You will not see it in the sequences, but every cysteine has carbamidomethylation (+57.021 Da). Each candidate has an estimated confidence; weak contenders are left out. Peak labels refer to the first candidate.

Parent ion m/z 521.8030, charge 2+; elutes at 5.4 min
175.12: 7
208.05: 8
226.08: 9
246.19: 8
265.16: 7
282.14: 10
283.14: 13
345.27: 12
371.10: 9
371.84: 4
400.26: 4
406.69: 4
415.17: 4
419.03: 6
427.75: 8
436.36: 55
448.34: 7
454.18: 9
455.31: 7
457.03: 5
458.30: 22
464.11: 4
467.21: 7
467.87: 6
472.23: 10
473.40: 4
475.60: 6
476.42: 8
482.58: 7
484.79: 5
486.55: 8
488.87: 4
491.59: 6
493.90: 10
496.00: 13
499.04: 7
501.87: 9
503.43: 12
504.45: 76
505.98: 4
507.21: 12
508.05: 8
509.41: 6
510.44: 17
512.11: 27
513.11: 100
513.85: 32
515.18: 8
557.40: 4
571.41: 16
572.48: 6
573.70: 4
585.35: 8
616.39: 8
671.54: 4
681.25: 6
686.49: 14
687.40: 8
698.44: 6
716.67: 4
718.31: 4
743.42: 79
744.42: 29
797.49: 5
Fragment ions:
y1 175.12
y2 246.19
y3 345.27
y4 458.30
y5 571.41
y6 686.49
y7 743.42
y8++ 436.36
b5 472.23
b6 585.35
b7 698.44
b8 797.49
b3-H2O 282.14
b3-NH3 283.14
b5-H2O 454.18
precursor-H2O++ 513.11
b5 13C 473.40
y5 13C 572.48
y6 13C 687.40
y7 13C 744.42
Proposed sequence: GNKGDIIVAR - 99%
Calculated monoisotopic mass: 1041.5931 Da | Precursor mass error: -1.6 ppm | Intensity explained: 50% | Bonds covered: 8 of 9 | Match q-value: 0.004 | Protein: Pseudouridylate synthase RPUSD4, mitochondrial (Tb09.160.2000, Q38FJ3) | Residues: 268-277 | Taxon: Trypanosoma brucei | Order taken from the database: G1-N2

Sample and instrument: The sample comes from Trypanosoma brucei brucei TREU927. The sample: strain: TREU927; material: affinity-purified mitoribosomal small subunit assembly intermediate. Digestion enzyme: trypsin. Spectra were acquired on LTQ Orbitrap Elite. The fragment scans are low resolution (about ±0.5 m/z).